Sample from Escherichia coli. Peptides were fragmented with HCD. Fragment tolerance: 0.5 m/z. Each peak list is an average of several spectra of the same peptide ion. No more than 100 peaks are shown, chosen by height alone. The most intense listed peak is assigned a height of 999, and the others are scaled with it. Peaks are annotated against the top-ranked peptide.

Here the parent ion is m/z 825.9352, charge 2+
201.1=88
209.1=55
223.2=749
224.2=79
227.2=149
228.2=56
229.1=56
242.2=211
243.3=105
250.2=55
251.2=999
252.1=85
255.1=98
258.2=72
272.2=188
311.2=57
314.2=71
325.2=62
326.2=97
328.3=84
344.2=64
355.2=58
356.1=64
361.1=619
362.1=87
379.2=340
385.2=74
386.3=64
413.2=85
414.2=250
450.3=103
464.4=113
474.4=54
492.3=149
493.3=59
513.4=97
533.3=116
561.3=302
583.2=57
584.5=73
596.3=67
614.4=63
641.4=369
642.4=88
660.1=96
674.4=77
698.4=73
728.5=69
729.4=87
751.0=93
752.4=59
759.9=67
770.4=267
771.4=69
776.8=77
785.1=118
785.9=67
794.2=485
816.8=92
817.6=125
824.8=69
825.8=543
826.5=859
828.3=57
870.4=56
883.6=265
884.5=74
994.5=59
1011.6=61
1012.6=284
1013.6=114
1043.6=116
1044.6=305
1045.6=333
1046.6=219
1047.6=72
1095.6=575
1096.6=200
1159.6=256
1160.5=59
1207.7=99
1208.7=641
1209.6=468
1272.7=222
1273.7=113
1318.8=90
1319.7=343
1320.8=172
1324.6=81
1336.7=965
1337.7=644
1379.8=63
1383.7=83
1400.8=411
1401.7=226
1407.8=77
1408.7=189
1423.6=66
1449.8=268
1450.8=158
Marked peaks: 272.2 y2; 385.2 y3; 513.4 y4; 584.5 y5; 641.4 y6; 770.4 y7; 883.6 y8; 1012.6 y9; 1159.6 y10; 1272.7 y11; 1400.8 y12; 251.2 b2; 379.2 b3; 492.3 b4; 1379.8 b12; 255.1 y2-NH3; 752.4 y7-H2O; 994.5 y9-H2O; 1383.7 y12-NH3; 474.4 b4-H2O; 223.2 a2; 464.4 a4; 816.8 p-H2O 2+; 493.3 b4 iso1; 642.4 y6 iso1; 771.4 y7 iso1; 884.5 y8 iso1; 1013.6 y9 iso1; 1160.5 y10 iso1; 1273.7 y11 iso1; 1401.7 y12 iso1
Top hit: HLQIM[+15.9949]ELEGAQLPR
Estimated probability: 99%
Modifications: oxidation on M5; Monoisotopic mass: 1649.8559 Da; Share of listed intensity explained: 33%; From protein: Lipoprotein 28 (nlpA, P04846); Protein positions: 177-190; Organism: Escherichia coli; Order not fixed by the main ion series: H1-L2, P13-R14